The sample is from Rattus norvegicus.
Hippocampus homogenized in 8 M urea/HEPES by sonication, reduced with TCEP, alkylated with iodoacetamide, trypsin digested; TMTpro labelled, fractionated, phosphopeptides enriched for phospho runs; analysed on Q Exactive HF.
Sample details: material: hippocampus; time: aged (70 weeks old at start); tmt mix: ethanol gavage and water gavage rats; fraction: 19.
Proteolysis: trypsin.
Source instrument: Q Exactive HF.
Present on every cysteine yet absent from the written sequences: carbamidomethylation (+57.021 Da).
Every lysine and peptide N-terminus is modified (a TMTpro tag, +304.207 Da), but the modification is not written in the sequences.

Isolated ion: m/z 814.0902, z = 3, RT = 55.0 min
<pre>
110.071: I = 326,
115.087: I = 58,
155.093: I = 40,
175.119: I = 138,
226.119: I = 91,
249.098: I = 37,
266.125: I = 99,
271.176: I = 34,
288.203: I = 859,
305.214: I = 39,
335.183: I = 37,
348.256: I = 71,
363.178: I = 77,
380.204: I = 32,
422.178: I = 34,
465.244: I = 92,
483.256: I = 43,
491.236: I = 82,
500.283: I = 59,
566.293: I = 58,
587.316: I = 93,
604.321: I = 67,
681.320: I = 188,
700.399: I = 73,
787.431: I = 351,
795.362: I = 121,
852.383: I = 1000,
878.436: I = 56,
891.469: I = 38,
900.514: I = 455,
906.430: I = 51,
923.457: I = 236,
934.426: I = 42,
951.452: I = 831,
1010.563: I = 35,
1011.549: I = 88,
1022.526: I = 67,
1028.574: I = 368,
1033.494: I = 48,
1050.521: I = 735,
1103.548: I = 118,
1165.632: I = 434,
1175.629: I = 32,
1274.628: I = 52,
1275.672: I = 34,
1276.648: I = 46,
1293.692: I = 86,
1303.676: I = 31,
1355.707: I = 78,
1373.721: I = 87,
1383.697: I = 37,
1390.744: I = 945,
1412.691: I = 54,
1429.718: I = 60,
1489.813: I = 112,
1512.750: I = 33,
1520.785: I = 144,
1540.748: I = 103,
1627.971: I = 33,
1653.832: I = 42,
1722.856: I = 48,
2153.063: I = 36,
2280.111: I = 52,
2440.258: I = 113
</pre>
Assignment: CTDNGVVPQHQLSISPDIR [0.99]
Formula: C97[13C]7H171N29[15N]2O34S | Precursor error: -0.5 ppm | Share of listed intensity explained: 89% | Bond coverage: 17 of 18 | Source protein: Adenylate cyclase type 9 (Adcy9, M0R5U4) | Residues: 1265-1283 | Species: Rattus norvegicus | Observed mass: 2439.249 Da
Assignments:
<pre>
110.071: I = 326 H immonium,
115.087: I = 58 unassigned,
155.093: I = 40 unassigned,
175.119: I = 138 y1,
226.119: I = 91 int. PQ,
249.098: I = 37 unassigned,
266.125: I = 99 int. QH,
271.176: I = 34 y2-NH3,
288.203: I = 859 y2,
305.214: I = 39 whole tag,
335.183: I = 37 unassigned,
348.256: I = 71 unassigned,
363.178: I = 77 int. PQH,
380.204: I = 32 unassigned,
422.178: I = 34 unassigned,
465.244: I = 92 b1,
483.256: I = 43 y4-NH3,
491.236: I = 82 int. PQHQ,
500.283: I = 59 y4,
566.293: I = 58 b2,
587.316: I = 93 y5,
604.321: I = 67 int. PQHQL,
681.320: I = 188 b3,
700.399: I = 73 y6,
787.431: I = 351 y7,
795.362: I = 121 b4,
852.383: I = 1000 b5,
878.436: I = 56 unassigned,
891.469: I = 38 unassigned,
900.514: I = 455 y8,
906.430: I = 51 unassigned,
923.457: I = 236 a6,
934.426: I = 42 b6-NH3,
951.452: I = 831 b6,
1010.563: I = 35 y9-H2O,
1011.549: I = 88 y9-NH3,
1022.526: I = 67 a7,
1028.574: I = 368 y9,
1033.494: I = 48 b7-NH3,
1050.521: I = 735 b7,
1103.548: I = 118 unassigned,
1165.632: I = 434 y10,
1175.629: I = 32 unassigned,
1274.628: I = 52 unassigned,
1275.672: I = 34 y11-H2O,
1276.648: I = 46 unassigned,
1293.692: I = 86 y11,
1303.676: I = 31 unassigned,
1355.707: I = 78 unassigned,
1373.721: I = 87 y12-NH3,
1383.697: I = 37 unassigned,
1390.744: I = 945 y12,
1412.691: I = 54 b10,
1429.718: I = 60 unassigned,
1489.813: I = 112 y13,
1512.750: I = 33 a11,
1520.785: I = 144 unassigned,
1540.748: I = 103 b11,
1627.971: I = 33 unassigned,
1653.832: I = 42 b12,
1722.856: I = 48 b13-H2O,
2153.063: I = 36 b17,
2280.111: I = 52 unassigned,
2440.258: I = 113 p
</pre>